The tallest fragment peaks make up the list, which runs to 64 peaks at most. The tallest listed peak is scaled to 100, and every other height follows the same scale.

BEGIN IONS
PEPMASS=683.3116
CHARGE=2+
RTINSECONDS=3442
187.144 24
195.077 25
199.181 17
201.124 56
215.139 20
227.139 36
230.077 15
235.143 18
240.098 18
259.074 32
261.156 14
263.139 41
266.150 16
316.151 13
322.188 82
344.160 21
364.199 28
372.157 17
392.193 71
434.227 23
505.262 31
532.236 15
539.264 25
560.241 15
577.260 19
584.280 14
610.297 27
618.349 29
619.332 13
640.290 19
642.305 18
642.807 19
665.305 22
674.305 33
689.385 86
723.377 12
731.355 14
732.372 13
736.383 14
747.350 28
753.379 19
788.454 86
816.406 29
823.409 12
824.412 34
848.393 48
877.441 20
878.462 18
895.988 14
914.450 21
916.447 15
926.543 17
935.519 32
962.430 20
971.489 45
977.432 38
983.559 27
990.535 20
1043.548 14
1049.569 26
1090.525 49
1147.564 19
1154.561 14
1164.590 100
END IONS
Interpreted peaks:
259.074 → b2-NH3
322.188 → y2
372.157 → b3-NH3
584.280 → y4
674.305 → p-H2O^2
747.350 → y5
848.393 → y6
977.432 → y7
1090.525 → y8
Sequence: QM[Oxidation]IETYFDFR
Probability correct: 99%
Other candidates: none
Modified residues: oxidation on M2
Elemental formula: C62H88N14O19S
Mass error: +1.1 ppm
Explained intensity: 19%
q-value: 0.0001
Protein: NMDA receptor synaptonuclear signaling and neuronal migration factor (NSMF, Q6X4W1)
Location: 501-510
Protein's organism: Homo sapiens
Observed mass: 1364.609 Da
Another precursor seems to contribute: TVDNFVALATGEK (2+, m/z 682.86): b2 201.124, b3 316.151, y4 434.227, y5 505.262, b5 577.260, y6 618.349, y7 689.385, y8 788.454, y9 935.519, y10 1049.569, y11 1164.590

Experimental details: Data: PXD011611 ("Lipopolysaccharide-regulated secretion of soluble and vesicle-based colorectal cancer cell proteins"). Sample source (organism): Homo sapiens. Conditions of this sample: health: colorectal cancer. Proteins were digested with trypsin. How were the spectra acquired? On Q Exactive, using HCD.